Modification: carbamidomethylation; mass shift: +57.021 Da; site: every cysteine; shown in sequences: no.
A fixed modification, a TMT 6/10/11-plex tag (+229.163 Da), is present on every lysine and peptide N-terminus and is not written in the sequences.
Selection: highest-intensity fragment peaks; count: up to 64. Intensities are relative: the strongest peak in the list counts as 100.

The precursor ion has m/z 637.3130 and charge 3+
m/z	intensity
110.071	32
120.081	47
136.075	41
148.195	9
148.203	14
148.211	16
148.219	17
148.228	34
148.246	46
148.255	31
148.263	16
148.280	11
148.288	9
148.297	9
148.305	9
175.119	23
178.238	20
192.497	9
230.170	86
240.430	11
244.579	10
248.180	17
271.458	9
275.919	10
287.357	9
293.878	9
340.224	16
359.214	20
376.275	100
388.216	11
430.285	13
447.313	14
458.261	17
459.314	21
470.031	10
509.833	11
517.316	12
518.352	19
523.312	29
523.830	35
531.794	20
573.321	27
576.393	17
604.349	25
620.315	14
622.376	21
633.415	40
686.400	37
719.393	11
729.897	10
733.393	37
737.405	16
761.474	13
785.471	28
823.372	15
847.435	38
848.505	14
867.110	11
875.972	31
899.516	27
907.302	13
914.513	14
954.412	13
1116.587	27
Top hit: LSSSENFDDYM(+15.99)K
Match confidence: 0.99
Alternative assignments: none
Chemical formula: C77[13C]8H130N16[15N]2O29S; Error: -0.5 ppm; Explained intensity: 35%; Bond coverage: 7 of 11; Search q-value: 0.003; Protein match: Cytosolic fatty-acid binding proteins domain-containing protein (FABP4, A0ABI7W7X0); Protein positions: 11-22; Measured neutral mass: 1908.917 Da; Order not shown by the fragments: L1-S2, F7-Y10
Identified fragments: 120.081 -> immonium F, 136.075 -> immonium Y, 230.170 -> tag ion, 376.275 -> y1, 430.285 -> b2, 459.314 -> y2-CH4SO, 517.316 -> b3, 523.312 -> y2, 604.349 -> b4, 622.376 -> y3-CH4SO, 733.393 -> b5, 737.405 -> y4-CH4SO, 847.435 -> b6

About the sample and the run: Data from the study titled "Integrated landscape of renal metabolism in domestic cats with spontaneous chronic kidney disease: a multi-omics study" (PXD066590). The material is from Felis catus. Sample conditions: material: kidney medulla. The protease used was trypsin. For these measurements the instrument was Orbitrap Fusion Lumos.